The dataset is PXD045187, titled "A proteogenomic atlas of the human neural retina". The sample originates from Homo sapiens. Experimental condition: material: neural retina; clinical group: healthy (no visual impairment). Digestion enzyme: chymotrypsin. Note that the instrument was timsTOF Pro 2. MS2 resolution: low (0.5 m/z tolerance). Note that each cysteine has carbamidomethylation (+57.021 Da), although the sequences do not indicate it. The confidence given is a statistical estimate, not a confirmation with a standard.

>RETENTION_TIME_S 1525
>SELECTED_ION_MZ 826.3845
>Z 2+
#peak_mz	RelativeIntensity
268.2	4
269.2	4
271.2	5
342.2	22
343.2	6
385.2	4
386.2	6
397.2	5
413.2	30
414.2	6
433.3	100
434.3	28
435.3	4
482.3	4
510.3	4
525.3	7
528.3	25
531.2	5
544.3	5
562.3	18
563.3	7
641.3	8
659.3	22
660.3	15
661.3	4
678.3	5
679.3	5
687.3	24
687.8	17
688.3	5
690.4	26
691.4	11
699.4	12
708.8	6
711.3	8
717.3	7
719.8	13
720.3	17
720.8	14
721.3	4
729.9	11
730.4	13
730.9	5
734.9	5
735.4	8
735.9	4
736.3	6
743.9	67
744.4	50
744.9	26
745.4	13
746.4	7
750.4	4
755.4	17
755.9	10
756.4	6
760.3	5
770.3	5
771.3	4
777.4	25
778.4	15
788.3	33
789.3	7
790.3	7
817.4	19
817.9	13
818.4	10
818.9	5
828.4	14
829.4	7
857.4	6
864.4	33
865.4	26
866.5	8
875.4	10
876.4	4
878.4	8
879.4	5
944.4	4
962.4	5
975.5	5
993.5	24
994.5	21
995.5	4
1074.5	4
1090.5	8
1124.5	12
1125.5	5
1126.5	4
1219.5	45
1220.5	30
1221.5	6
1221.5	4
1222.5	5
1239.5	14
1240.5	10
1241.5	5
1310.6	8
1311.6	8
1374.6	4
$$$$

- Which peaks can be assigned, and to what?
  342.2 (b4) | 385.2 (a5) | 413.2 (b5) | 414.2 (b5 isotope) | 433.3 (y4) | 434.3 (y4 isotope) | 510.3 (b6-H2O) | 528.3 (b6) | 544.3 (y5-H2O) | 562.3 (y5) | 563.3 (y5 isotope) | 641.3 (b7-H2O) | 659.3 (b7) | 687.3 (b14++) | 690.4 (y6) | 691.4 (y6 isotope) | 719.8 (y13++) | 743.9 (b15++) | 755.4 (y14++) | 770.3 (b8-H2O) | 777.4 (y7) | 778.4 (y7 isotope) | 788.3 (b8) | 789.3 (b8 isotope) | 817.4 (p-H2O++) | 857.4 (b9-H2O) | 864.4 (y8) | 875.4 (b9) | 876.4 (b9 isotope) | 944.4 (b10-H2O) | 962.4 (b10) | 975.5 (y9-H2O) | 993.5 (y9) | 1090.5 (b11) | 1124.5 (y10) | 1125.5 (y10 isotope) | 1219.5 (b12) | 1220.5 (b12 isotope) | 1239.5 (y11) | 1240.5 (y11 isotope) | 1310.6 (y12) | 1311.6 (y12 isotope)

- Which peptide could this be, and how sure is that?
    AAAQADMESSKEPGLF 0.99

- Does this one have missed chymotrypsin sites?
  Missed cleavage count: 1; located after L15.